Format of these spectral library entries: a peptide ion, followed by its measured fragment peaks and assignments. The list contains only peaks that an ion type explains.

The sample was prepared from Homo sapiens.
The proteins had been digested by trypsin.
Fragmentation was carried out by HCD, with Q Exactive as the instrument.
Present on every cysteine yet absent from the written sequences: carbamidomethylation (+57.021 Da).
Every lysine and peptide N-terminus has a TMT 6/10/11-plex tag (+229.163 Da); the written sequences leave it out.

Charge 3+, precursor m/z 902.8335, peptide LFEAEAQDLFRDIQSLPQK
120.081	71	imm F
230.170	999	tag ion
315.129	50	internal AQD
315.259	250	a(1)
343.254	386	b(1)
376.276	394	y(1)
490.322	155	b(2)
504.335	54	y(2)
591.371	54	a(3)
601.387	891	y(3)
619.365	225	b(3)
690.401	150	b(4)
714.471	102	y(4)
787.467	237	y(11)++
801.503	89	y(5)
819.445	237	b(5)
832.927	114	b(12)++
890.483	98	b(6)
929.564	76	y(6)
944.533	57	y(14)++
997.013	68	b(15)++
1018.539	60	b(7)
1042.646	50	y(7)
1044.560	76	y(16)++
1109.087	48	y(17)++
1133.567	282	b(8)
1157.677	59	y(8)
1182.624	100	y(18)++
1246.651	56	b(9)
Estimated confidence: 0.99

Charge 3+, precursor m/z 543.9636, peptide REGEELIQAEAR
158.092	225	y(1)-NH3
175.119	577	y(1)
229.130	181	y(2)-NH3
230.170	410	tag ion
246.156	999	y(2)
351.192	200	b(4)++
415.714	966	b(5)++
446.236	287	y(4)
472.256	593	b(6)++
528.798	281	b(7)++
555.308	145	b(3)-NH3
556.281	156	y(5)-H2O
557.270	363	y(5)-NH3
574.295	681	y(5)
592.827	583	b(8)++
628.346	139	b(9)++
684.354	284	b(4)-NH3
687.378	382	y(6)
692.869	166	b(10)++
800.464	177	y(7)
813.394	429	b(5)-NH3
830.422	373	b(5)
926.477	159	b(6)-NH3
943.504	249	b(6)
Estimated confidence: 0.99

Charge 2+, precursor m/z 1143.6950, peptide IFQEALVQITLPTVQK
230.170	999	tag ion
315.259	288	a(1)
343.254	362	b(1)
376.276	312	y(1)
490.325	239	b(2)
504.334	369	y(2)
603.403	154	y(3)
618.382	251	b(3)
704.456	47	y(4)
719.431	124	a(4)
747.425	410	b(4)
790.466	76	a(5)
801.504	886	y(5)
818.460	607	b(5)
903.549	57	a(6)
914.587	63	y(6)
931.543	445	b(6)
1015.626	241	y(7)
1030.613	309	b(7)
1158.669	298	b(8)
1256.788	52	y(9)
1271.762	111	b(9)
1354.792	46	b(10)-H2O
Estimated confidence: 0.99